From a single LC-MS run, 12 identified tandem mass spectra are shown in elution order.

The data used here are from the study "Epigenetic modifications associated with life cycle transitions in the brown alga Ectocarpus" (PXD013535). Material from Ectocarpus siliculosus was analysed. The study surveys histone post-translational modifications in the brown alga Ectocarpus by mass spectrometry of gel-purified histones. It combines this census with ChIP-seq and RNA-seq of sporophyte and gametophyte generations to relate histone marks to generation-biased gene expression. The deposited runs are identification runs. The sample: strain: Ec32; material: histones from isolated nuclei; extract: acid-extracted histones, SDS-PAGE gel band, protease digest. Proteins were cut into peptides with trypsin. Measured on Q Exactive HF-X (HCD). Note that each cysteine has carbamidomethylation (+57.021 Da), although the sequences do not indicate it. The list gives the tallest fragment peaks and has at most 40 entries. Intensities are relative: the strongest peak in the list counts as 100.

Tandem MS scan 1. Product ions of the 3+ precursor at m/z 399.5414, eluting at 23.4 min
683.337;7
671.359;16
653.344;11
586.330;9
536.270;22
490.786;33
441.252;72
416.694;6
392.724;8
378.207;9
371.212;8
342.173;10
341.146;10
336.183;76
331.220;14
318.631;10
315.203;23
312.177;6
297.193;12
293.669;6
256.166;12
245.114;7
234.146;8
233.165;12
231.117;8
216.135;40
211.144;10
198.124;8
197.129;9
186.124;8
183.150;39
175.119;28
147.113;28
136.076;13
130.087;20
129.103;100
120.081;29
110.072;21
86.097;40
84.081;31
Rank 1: HVDHM(ox)ITLSK
Confidence: very likely
Alternatives: none in contention
Calculated monoisotopic mass: 1195.6019 Da
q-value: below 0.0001
Protein match: Large ribosomal subunit protein bL17c (Esi_0063_0061, D7G590)
Protein positions: 112-121
Peaks accounted for: 84.081 is immonium K-NH3, 86.097 is immonium L/I, 110.072 is immonium H, 129.103 is y1-H2O, 130.087 is y1-NH3, 147.113 is y1, 216.135 is y2-H2O, 234.146 is y2, 245.114 is b4 2+, 318.631 is b5 2+, 378.207 is precursor-CH4SO 3+, 416.694 is b7-H2O 2+

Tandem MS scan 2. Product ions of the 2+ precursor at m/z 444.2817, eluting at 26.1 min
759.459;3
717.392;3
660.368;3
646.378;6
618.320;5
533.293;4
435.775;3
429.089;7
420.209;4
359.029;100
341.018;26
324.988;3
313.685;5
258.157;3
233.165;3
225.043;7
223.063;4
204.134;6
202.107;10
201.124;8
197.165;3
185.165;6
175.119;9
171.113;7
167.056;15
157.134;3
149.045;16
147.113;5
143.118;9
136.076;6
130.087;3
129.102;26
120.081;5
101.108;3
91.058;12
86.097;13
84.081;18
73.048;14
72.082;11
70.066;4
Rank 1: KLILSEGK
Confidence: very likely
Alternatives: none in contention
Calculated monoisotopic mass: 886.5488 Da
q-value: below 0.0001
Protein match: Violaxanthin de-epoxidase, chloroplast (VDE, D7FY70)
Protein positions: 317-324
Peaks accounted for: 84.081 is immonium K-NH3, 86.097 is immonium L/I, 101.108 is a1, 129.102 is y1-H2O, 130.087 is y1-NH3, 147.113 is y1, 204.134 is y2, 420.209 is y4, 533.293 is y5, 646.378 is y6, 759.459 is y7

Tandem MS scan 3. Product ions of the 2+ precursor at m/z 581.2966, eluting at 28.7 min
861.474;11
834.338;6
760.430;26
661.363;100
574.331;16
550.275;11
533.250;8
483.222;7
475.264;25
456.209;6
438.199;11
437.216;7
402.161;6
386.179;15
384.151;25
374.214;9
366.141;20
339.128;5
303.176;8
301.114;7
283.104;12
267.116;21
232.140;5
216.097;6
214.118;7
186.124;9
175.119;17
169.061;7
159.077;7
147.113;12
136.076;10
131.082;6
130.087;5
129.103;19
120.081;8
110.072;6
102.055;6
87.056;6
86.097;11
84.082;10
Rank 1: EGNTVSVTAAGR
Confidence: near certain
Alternatives: none in contention
Calculated monoisotopic mass: 1160.5786 Da
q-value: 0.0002
Protein match: Uncharacterized protein (Esi_0009_0011, D8LTK7)
Protein positions: 440-451
Peaks accounted for: 87.056 is immonium N, 102.055 is a1, 159.077 is a2, 169.061 is b2-H2O, 175.119 is y1, 216.097 is internal NT, 232.140 is y2, 283.104 is b3-H2O, 301.114 is b3, 303.176 is y3, 374.214 is y4, 384.151 is b4-H2O, 402.161 is b4, 475.264 is y5, 483.222 is b5-H2O, 574.331 is y6, 661.363 is y7, 760.430 is y8, 861.474 is y9

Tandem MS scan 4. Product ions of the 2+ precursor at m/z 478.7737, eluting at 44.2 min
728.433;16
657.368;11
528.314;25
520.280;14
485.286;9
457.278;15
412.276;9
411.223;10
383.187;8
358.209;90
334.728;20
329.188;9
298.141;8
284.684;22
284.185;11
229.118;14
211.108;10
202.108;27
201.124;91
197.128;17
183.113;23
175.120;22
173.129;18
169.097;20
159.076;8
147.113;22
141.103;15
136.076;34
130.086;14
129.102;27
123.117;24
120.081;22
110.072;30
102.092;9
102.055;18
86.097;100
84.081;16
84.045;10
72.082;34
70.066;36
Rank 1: EVSLAVPGGK
Confidence: near certain
Alternatives: none in contention
Calculated monoisotopic mass: 955.5338 Da
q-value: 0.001
Protein match: Uncharacterized protein (Esi_0003_0117, D7FVY9)
Protein positions: 9-18
Peaks accounted for: 70.066 is immonium P, 72.082 is immonium V, 84.045 is immonium E-H2O, 84.081 is immonium K-NH3, 86.097 is immonium L/I, 102.055 is a1, 129.102 is y1-H2O, 130.086 is y1-NH3, 147.113 is y1, 197.128 is internal VP, 201.124 is a2, 211.108 is b2-H2O, 229.118 is b2, 298.141 is b3-H2O, 358.209 is y4, 411.223 is b4-H2O, 457.278 is y5, 528.314 is y6, 728.433 is y8

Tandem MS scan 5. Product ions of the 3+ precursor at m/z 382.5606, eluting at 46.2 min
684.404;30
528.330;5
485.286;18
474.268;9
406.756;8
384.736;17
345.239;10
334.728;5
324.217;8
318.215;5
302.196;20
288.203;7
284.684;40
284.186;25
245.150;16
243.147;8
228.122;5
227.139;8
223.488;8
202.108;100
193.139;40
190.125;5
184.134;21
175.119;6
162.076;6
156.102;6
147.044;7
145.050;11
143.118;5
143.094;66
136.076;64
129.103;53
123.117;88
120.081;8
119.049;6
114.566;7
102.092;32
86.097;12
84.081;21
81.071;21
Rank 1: YGLKPLGELR
Confidence: near certain
Alternatives: none in contention
Calculated monoisotopic mass: 1144.6604 Da
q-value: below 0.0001
Protein match: Haloacid dehalogenase-like hydrolase (Esi_0080_0016, D7G792)
Protein positions: 198-207
Peaks accounted for: 84.081 is immonium K-NH3, 86.097 is immonium L/I, 136.076 is immonium Y, 175.119 is y1, 288.203 is y2, 406.756 is y7 2+, 474.268 is y4, 684.404 is y6

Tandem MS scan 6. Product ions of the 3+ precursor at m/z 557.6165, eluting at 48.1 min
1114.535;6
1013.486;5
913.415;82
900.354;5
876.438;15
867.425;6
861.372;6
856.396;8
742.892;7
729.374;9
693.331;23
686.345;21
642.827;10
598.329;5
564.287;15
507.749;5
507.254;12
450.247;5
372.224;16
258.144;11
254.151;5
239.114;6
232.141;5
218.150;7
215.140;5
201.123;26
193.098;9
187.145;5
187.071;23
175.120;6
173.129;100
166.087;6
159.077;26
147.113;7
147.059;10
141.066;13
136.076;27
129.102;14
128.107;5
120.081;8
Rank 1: GEISAVTHFMTAAHAK
Confidence: near certain
Alternatives: none in contention
Calculated monoisotopic mass: 1669.8246 Da
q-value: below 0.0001
Protein match: Mannitol 1-phosphate dehydrogenase (MPDH1, D7FMJ8)
Protein positions: 97-112
Peaks accounted for: 120.081 is immonium F, 129.102 is y1-H2O, 147.113 is y1, 159.077 is a2, 187.071 is b2, 201.123 is y2-NH3, 218.150 is y2, 258.144 is internal SAV, 507.254 is y9 2+, 598.329 is y6, 642.827 is y12 2+, 686.345 is y13 2+, 729.374 is y7, 742.892 is y14 2+, 876.438 is y8, 1013.486 is y9, 1114.535 is y10

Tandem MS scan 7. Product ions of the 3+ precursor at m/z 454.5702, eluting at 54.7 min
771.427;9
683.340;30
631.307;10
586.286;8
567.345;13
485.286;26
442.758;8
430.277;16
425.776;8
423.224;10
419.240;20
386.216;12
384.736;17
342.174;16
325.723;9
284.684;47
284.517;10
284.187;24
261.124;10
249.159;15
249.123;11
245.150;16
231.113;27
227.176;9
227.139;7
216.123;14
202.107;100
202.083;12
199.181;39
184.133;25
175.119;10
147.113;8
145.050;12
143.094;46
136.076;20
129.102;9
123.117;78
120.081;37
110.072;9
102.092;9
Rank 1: EFSNLGFHALAR
Confidence: very likely
Alternatives: none in contention
Calculated monoisotopic mass: 1360.6888 Da
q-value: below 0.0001
Protein match: C2 domain-containing protein (Esi_0085_0013, D7G7Q5)
Protein positions: 528-539
Peaks accounted for: 110.072 is immonium H, 120.081 is immonium F, 175.119 is y1, 249.123 is a2, 386.216 is y7 2+, 430.277 is y4, 442.758 is y8 2+, 771.427 is y7

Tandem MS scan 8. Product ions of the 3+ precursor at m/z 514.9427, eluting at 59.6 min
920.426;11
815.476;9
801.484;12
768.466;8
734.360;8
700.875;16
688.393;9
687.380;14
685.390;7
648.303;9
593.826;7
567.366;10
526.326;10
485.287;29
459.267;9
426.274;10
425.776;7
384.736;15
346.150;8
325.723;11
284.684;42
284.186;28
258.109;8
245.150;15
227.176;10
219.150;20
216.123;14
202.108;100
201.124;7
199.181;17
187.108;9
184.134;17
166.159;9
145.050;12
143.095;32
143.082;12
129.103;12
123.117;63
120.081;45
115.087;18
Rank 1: AADVEELKDIVQGR
Confidence: very likely
Alternatives: none in contention
Calculated monoisotopic mass: 1541.8049 Da
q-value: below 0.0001
Protein match: Pyruvate kinase (PYK, D8LP24)
Protein positions: 316-329
Peaks accounted for: 115.087 is a2, 143.082 is b2, 258.109 is b3, 459.267 is y4, 593.826 is y10 2+, 687.380 is y6, 700.875 is y12 2+, 815.476 is y7

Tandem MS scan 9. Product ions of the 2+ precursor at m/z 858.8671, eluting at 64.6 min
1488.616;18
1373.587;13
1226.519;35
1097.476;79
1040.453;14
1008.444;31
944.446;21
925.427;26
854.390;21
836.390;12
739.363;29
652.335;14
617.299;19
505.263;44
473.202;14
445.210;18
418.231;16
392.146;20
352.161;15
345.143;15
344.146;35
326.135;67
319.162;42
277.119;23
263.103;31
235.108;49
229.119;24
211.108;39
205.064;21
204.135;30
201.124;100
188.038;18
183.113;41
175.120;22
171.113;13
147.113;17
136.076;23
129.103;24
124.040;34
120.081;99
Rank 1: EVDFEGDADSFSVDGK
Confidence: near certain
Alternatives: none in contention
Calculated monoisotopic mass: 1715.7162 Da
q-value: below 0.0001
Protein match: Glyceraldehyde-3-phosphate dehydrogenase (Esi_0090_0074, D8LTZ6)
Protein positions: 61-76
Peaks accounted for: 120.081 is immonium F, 129.103 is y1-H2O, 147.113 is y1, 201.124 is a2, 204.135 is y2, 211.108 is b2-H2O, 229.119 is b2, 235.108 is internal SF, 263.103 is internal DF, 277.119 is internal FE, 319.162 is y3, 326.135 is b3-H2O, 344.146 is b3, 392.146 is internal DFE, 418.231 is y4, 473.202 is b4-H2O, 505.263 is y5, 652.335 is y6, 739.363 is y7, 854.390 is y8, 925.427 is y9, 1040.453 is y10, 1097.476 is y11, 1226.519 is y12, 1373.587 is y13, 1488.616 is y14

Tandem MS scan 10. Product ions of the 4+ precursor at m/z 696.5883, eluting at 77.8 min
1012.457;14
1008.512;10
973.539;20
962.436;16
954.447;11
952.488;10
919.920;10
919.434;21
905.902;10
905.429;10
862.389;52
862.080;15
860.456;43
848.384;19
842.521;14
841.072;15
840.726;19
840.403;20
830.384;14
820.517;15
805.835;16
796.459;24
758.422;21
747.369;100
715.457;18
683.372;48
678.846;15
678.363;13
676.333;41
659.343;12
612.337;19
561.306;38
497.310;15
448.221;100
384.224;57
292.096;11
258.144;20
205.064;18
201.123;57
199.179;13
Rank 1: SLGM(ox)SLDFHETKDGFELIADLPGM(ox)K
Confidence: very likely
Alternatives: none in contention
Calculated monoisotopic mass: 2782.3194 Da
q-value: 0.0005
Protein match: Small heat shock protein heat shock protein 20 (HSP20, D7FUU6)
Protein positions: 62-86
Peaks accounted for: 201.123 is b2, 205.064 is internal GM(ox), 258.144 is b3, 292.096 is internal GM(ox)S, 384.224 is y4-CH4SO, 448.221 is y4, 497.310 is y5-CH4SO, 561.306 is y5, 612.337 is y6-CH4SO, 676.333 is y6, 683.372 is y7-CH4SO, 747.369 is y7, 796.459 is y8-CH4SO, 860.456 is y8, 905.902 is b16 2+, 962.436 is b17 2+, 973.539 is y9

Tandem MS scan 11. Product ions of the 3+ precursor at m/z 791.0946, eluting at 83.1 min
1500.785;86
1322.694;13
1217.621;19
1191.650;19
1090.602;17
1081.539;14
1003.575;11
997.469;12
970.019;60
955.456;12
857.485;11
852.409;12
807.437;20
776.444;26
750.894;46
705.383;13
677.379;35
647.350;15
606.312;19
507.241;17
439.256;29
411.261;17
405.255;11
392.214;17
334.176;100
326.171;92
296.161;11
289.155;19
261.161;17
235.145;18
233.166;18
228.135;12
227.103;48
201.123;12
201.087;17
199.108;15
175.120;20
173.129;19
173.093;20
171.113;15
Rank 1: GLYVPEVLPSVSAQELAEWRK
Confidence: very likely
Alternatives: none in contention
Calculated monoisotopic mass: 2370.2583 Da
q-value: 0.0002
Protein match: threonine synthase (TS, D8LN21)
Protein positions: 42-62
Peaks accounted for: 171.113 is b2, 326.171 is internal VPE, 334.176 is b3, 439.256 is internal PEVL, 750.894 is y13 2+, 807.437 is y14 2+, 970.019 is y17 2+, 1217.621 is y10, 1500.785 is y13
Looks chimeric with: LFMTSNLVGGFIQR (2+, m/z 791.92): 175.120 is y1, 261.161 is b2, 776.444 is y7, 1003.575 is y9, 1090.602 is y10, 1191.650 is y11, 1322.694 is y12

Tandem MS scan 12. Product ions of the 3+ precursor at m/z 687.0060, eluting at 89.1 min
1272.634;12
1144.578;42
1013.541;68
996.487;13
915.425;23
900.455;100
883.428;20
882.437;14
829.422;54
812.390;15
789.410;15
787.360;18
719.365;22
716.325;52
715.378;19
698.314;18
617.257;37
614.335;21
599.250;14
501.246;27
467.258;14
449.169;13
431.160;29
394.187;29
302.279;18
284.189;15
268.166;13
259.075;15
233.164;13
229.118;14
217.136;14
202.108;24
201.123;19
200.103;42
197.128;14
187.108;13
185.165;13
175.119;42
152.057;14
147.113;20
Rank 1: EM(ox)ATPAVAQMLANTLYYR
Confidence: near certain
Alternatives: none in contention
Calculated monoisotopic mass: 2057.9914 Da
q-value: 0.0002
Protein match: Proteasome subunit beta (Esi_0347_0034, D7FYM7)
Protein positions: 121-138
Peaks accounted for: 175.119 is y1, 200.103 is internal AQ, 259.075 is b2-H2O, 268.166 is internal PAV, 431.160 is b4-H2O, 449.169 is b4, 467.258 is internal PAVAQ, 501.246 is y3, 599.250 is b6-H2O, 614.335 is y4, 617.257 is b6, 698.314 is b7-H2O, 715.378 is y5, 716.325 is b7, 787.360 is b8, 812.390 is y6-NH3, 829.422 is y6, 882.437 is y7-H2O, 883.428 is y7-NH3, 900.455 is y7, 915.425 is b9, 1013.541 is y8, 1144.578 is y9, 1272.634 is y10